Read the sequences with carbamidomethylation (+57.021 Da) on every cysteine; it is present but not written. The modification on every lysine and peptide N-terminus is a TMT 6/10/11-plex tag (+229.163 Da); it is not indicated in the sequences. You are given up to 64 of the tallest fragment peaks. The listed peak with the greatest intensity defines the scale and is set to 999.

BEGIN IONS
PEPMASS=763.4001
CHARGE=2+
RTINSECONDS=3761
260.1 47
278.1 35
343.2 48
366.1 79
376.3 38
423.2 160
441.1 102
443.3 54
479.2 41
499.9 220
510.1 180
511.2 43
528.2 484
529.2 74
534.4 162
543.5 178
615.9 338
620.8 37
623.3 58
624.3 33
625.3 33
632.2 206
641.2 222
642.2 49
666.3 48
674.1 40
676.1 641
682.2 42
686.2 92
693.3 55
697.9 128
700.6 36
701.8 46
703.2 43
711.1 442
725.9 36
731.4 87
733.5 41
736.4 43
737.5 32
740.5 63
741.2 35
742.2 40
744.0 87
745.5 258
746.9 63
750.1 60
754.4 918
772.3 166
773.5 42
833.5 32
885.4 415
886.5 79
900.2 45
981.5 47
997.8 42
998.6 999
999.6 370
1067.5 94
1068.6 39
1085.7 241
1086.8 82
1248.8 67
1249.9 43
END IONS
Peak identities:
  278.1 y3+ +DGS
  441.1 y4+ +Y
  528.2 y5+ +S
  641.2 y6+ +L
  343.2 b1+ +L
  772.3 b6+
  885.4 b7+ +L
  998.6 b8+ +L
  1085.7 b9+ +S
  1248.8 b10+ +Y
  260.1 y3-H2O+
  510.1 y5-H2O+
  623.3 y6-H2O+
  736.4 y7-H2O+
  1067.5 b9-H2O+
  529.2 y5+ isotope
  642.2 y6+ isotope
  773.5 b6+ isotope
  886.5 b7+ isotope
  999.6 b8+ isotope
  1068.6 b9-H2O+ isotope
  1086.8 b9+ isotope
  1249.9 b10+ isotope
ID: LSDGGLLLSYDGS 99%
Modified residues: only the fixed ones; Elemental formula: C64[13C]4H109N14[15N]O24; Theoretical neutral mass: 1524.7874 Da; Explained intensity: 44%; Stretches of unproven order: S2-L6, D11-S13

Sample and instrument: The sample was sourced from Homo sapiens. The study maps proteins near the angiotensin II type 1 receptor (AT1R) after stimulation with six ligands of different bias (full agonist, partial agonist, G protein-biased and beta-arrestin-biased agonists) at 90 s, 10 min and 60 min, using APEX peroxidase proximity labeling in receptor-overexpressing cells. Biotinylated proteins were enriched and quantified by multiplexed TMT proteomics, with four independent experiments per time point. Conditions of this sample: material: cells (streptavidin-enriched proximity-labeled proteins); genotype: doxycycline-inducible AT1R-APEX overexpression; extract: biotin-streptavidin enrichment; method: TMT multiplexed labeling, Orbitrap. The enzyme used for digestion was trypsin. Fragmentation used: CID. Fragment masses are of low resolution, good to about 0.5 m/z.